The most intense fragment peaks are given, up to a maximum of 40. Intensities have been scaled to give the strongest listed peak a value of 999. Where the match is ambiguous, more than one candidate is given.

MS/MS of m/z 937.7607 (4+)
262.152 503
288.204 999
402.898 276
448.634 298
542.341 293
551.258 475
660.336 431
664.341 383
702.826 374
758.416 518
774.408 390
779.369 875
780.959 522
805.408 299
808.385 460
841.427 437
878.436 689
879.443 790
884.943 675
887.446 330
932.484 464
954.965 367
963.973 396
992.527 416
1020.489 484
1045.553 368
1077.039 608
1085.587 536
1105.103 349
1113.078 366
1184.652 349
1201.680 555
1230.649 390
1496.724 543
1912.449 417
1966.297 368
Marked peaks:
| m/z | ion |
|---|---|
| 288.204 | y2 |
| 660.336 | y6 |
| 887.446 | y8 |
| 1085.587 | y10 |
| 1496.724 | y13 |
| 805.408 | y14^2+ |
| 1020.489 | y19^2+ |
| 1077.039 | y20^2+ |
| 1184.652 | b10 |
| 992.527 | b27^3+ |
| 954.965 | y18-NH3^2+ |
Possible identities: {"KLTPFIIQENLNLALNSASAIGC[Carbamidomethyl]H[Carbamidomethyl]VVNIGAEDLR": 0.40}
Precursor neutral mass: 3747.014 Da

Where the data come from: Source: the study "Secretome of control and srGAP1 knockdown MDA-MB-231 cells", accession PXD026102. The sample was sourced from Homo sapiens. Sample details: strain: MDA-MB-231; material: conditioned medium (secretome); health: breast cancer; time: 48 h conditioning. Proteins were proteolysed with trypsin. The mass spectrometer used for acquisition was Q Exactive HF.